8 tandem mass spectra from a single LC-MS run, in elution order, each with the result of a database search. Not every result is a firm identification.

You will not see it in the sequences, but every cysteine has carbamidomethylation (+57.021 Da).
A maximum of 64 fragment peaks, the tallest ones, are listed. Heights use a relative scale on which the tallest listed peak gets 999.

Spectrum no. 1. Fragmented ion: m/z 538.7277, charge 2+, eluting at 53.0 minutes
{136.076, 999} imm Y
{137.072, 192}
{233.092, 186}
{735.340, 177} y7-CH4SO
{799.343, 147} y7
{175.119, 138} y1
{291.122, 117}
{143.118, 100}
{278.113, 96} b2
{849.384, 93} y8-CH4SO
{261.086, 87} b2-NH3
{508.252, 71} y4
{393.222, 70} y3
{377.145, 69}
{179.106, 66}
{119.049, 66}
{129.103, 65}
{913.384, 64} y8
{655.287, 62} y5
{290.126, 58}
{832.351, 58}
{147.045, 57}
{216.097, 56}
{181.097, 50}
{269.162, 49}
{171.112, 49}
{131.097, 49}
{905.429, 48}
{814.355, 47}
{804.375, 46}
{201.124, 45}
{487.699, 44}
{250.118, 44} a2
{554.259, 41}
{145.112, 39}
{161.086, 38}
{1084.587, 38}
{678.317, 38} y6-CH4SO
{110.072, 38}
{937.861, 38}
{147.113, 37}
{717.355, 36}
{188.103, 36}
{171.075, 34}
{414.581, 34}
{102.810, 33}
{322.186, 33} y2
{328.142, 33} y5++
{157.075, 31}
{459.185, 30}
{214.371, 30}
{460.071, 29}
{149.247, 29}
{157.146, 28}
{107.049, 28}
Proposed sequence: YNGSM(+15.99)DAFR - 0.99

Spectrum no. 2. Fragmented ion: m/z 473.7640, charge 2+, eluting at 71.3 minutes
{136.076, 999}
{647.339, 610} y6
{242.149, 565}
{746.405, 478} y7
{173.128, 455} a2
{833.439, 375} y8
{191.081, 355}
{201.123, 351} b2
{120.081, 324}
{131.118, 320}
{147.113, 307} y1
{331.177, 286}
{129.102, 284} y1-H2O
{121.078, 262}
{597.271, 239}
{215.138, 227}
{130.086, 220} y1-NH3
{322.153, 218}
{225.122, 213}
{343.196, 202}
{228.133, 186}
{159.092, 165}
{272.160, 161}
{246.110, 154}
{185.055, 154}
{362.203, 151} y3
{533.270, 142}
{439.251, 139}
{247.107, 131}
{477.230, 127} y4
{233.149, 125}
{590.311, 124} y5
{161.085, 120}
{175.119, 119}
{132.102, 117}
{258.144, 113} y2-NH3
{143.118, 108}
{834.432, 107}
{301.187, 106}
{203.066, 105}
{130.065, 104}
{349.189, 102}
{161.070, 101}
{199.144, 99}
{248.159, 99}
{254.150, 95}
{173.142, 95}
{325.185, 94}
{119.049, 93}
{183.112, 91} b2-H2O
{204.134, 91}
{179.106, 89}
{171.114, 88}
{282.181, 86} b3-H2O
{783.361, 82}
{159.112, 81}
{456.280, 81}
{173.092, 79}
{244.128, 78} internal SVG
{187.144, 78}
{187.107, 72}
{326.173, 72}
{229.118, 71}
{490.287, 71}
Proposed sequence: LSVGIDSQK - 0.99

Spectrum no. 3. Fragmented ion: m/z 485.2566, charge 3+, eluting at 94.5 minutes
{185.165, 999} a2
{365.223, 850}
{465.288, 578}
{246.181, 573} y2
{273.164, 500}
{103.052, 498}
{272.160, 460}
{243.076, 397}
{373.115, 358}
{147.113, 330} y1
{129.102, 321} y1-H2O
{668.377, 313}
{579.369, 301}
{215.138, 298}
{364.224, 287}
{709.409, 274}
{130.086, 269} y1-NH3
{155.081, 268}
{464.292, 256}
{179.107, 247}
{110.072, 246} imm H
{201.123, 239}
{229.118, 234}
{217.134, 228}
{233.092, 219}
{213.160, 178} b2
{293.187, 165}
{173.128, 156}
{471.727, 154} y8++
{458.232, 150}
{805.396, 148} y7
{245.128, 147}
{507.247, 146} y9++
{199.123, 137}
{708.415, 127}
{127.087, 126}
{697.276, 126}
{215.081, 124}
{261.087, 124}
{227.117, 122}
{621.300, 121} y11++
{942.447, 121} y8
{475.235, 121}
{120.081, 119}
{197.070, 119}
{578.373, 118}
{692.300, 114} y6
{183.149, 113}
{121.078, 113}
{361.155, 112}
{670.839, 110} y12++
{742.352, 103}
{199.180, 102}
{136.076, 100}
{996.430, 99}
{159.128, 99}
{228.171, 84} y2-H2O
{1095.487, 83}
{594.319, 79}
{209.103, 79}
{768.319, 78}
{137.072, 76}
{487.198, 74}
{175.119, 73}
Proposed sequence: IVEVAHLDDTDVK - 0.99

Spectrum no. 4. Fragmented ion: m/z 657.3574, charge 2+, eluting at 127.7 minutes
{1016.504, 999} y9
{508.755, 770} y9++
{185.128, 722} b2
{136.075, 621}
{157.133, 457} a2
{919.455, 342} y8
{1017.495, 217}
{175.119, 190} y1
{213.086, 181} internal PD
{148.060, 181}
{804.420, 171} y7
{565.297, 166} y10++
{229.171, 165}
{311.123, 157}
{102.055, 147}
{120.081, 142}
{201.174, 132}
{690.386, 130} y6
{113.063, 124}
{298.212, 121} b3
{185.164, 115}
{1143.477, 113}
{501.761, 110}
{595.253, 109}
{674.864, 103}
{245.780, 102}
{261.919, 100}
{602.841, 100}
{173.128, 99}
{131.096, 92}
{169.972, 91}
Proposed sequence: ALLPDNSTVLDR - 0.99

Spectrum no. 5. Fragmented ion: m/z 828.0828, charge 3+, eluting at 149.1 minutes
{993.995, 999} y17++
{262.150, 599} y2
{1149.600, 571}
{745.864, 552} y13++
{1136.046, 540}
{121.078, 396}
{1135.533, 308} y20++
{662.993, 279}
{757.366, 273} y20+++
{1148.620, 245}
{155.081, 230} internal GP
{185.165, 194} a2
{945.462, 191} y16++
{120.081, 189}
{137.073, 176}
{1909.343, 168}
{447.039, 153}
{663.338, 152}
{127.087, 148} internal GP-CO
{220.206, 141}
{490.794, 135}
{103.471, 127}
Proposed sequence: VLGPEPWNVAYVEPSVRPDDSR - 0.60

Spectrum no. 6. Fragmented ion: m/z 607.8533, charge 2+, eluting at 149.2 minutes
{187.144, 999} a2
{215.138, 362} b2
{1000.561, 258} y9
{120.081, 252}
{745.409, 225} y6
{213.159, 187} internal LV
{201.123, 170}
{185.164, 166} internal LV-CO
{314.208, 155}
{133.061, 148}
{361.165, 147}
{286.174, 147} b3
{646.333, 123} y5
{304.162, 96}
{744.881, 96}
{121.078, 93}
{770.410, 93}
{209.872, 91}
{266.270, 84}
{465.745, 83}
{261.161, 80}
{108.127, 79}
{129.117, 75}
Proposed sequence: TIAALVEELQK - 0.90

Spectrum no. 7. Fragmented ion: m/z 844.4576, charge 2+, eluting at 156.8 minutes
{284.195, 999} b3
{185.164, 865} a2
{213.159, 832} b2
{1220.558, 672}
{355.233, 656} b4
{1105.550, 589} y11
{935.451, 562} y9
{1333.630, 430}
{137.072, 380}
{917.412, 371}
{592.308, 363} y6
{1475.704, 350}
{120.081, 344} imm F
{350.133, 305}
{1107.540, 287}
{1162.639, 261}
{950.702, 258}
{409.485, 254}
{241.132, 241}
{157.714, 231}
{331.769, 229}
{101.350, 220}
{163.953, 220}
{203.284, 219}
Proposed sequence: LVAAIDGLEDVGGPSFK - 0.90

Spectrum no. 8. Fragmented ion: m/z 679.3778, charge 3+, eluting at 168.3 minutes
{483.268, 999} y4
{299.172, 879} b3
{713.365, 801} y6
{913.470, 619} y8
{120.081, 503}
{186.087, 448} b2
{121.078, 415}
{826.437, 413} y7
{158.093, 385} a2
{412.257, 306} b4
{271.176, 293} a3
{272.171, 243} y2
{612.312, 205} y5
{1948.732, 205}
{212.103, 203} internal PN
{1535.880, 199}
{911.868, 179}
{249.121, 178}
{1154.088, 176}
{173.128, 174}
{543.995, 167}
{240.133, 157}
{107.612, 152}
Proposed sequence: NALLGGALTGAALSLTEPNPR - 0.90

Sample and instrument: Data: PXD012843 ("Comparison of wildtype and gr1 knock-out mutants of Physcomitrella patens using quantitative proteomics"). Sample origin: Physcomitrium patens. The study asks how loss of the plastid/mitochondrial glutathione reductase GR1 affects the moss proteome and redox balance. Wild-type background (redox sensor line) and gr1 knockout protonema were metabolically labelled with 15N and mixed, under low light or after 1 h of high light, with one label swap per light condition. Conditions of this sample: material: protonema; treatment: high light; time: 1 h; mixed genotypes: wild type background (plastid roGFP2 sensor line) and gr1 knockout. Peptides were generated by digestion with trypsin. Acquired on Q Exactive with HCD.